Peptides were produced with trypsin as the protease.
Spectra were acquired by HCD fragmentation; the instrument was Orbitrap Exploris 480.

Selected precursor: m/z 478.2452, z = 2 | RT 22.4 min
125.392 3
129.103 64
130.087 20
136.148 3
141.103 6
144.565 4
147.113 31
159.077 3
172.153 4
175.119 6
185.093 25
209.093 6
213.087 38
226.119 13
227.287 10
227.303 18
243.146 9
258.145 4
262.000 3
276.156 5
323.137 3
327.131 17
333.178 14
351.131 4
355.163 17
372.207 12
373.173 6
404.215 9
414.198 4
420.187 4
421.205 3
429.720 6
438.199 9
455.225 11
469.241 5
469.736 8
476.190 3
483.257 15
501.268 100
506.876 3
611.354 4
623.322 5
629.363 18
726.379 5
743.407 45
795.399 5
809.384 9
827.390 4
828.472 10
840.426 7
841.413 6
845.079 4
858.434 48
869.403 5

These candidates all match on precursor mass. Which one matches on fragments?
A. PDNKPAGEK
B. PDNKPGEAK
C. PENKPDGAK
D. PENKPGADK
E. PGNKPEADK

Option A: PDNKPAGEK. Matched b and y fragment ions: 15 for A, 12 for B, 5 for C, 7 for D and 6 for E.

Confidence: 0.99
Fragment ions: y1-H2O+ 129.103, y1-NH3+ 130.087, y1+ 147.113, a2+ 185.093, b2+ 213.087, internal PAG 226.119, internal NK 243.146, y2-H2O+ 258.145, y2+ 276.156, b3+ 327.131, y3+ 333.178, internal PAGE 355.163, y7++ 372.207, y4+ 404.215, y8-NH3++ 421.205, y8++ 429.720, b4-NH3+ 438.199, b4+ 455.225, prec-H2O++ 469.241, prec-NH3++ 469.736, y5-H2O+ 483.257, y5+ 501.268, y6-H2O+ 611.354, b6+ 623.322, y6+ 629.363, y7-NH3+ 726.379, y7+ 743.407, b8+ 809.384, y8-H2O+ 840.426, y8-NH3+ 841.413, y8+ 858.434